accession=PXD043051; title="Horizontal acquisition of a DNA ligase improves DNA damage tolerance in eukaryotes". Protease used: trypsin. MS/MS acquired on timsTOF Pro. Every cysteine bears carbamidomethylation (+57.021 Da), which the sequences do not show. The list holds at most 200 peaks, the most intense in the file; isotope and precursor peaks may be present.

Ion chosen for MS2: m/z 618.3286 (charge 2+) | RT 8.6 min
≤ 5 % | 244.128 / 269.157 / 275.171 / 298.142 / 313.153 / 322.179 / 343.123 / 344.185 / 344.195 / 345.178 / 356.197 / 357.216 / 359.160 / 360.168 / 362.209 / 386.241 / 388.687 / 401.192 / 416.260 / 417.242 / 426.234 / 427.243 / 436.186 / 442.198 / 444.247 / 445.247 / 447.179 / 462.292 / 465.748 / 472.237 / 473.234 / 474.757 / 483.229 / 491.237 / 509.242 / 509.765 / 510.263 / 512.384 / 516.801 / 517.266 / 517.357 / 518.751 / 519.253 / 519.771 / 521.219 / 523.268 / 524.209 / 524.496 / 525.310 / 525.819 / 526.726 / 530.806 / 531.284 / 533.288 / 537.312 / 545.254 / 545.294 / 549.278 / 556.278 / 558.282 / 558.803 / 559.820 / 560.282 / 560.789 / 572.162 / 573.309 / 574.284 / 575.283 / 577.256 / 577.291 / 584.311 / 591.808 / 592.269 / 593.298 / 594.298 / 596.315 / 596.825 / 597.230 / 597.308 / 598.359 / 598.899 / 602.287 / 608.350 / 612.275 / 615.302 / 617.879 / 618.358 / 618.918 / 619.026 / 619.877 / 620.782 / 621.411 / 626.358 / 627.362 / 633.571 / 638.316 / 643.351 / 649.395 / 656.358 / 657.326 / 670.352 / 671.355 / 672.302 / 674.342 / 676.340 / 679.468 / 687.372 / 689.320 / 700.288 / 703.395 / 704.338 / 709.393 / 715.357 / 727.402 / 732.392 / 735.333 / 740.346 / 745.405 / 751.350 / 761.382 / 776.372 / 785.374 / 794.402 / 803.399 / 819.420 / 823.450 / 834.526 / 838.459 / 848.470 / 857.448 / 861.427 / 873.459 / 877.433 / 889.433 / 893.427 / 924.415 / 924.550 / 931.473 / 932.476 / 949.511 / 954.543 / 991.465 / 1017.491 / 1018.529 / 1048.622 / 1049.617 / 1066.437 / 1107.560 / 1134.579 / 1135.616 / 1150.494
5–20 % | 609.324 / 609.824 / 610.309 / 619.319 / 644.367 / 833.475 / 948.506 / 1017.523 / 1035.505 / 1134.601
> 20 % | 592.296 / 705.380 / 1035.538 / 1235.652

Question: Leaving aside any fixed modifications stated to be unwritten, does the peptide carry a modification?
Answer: No reportable modification.

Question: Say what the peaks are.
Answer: {"1235.652": "parent+", "1035.538": "y9+", "705.380": "y6+", "592.296": "y5+", "1134.601": "y10+", "833.475": "y7+", "644.367": "b6+", "948.506": "y8+", "609.824": "parent-NH3++", "609.324": "parent-H2O++", "1017.523": "y9-H2O+", "344.195": "y3-H2O+", "949.511": "y8+ M+1", "531.284": "b5+", "444.247": "int. SDKI", "473.234": "y4-H2O+", "344.185": "y6-H2O++", "362.209": "y3+", "244.128": "int. DK", "745.405": "b7+", "687.372": "y6-H2O+", "465.748": "y8-H2O++", "509.765": "y9-NH3++", "1018.529": "y9-H2O+ M+1", "510.263": "y9-NH3++ M+1", "574.284": "y5-H2O+", "357.216": "int. DKI", "345.178": "y3-NH3+", "558.803": "y10-H2O++", "593.298": "y5+ M+1", "417.242": "y7++", "727.402": "b7-H2O+", "575.283": "y5-H2O+ M+1", "626.358": "b6-H2O+", "932.476": "y8-NH3+ M+1", "359.160": "int. TEQ", "931.473": "y8-NH3+", "474.757": "y8++", "594.298": "y5+ M+2"}

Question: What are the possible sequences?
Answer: TVSDKITEQSK
Match confidence: 0.99
Not ruled out: nothing close

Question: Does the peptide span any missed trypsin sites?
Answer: 1 found, after K5.

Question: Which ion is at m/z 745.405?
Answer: m/z 745.405, ion b7+, the first 7 residues (TVSDKIT), charge 1+.

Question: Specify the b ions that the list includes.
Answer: b5, b6 and b7.

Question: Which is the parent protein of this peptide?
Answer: Uncharacterized protein (EDS130_LOCUS11976, A0A814CPC2, Adineta ricciae), residues 348 to 358; number of other genes with the same peptide: 2.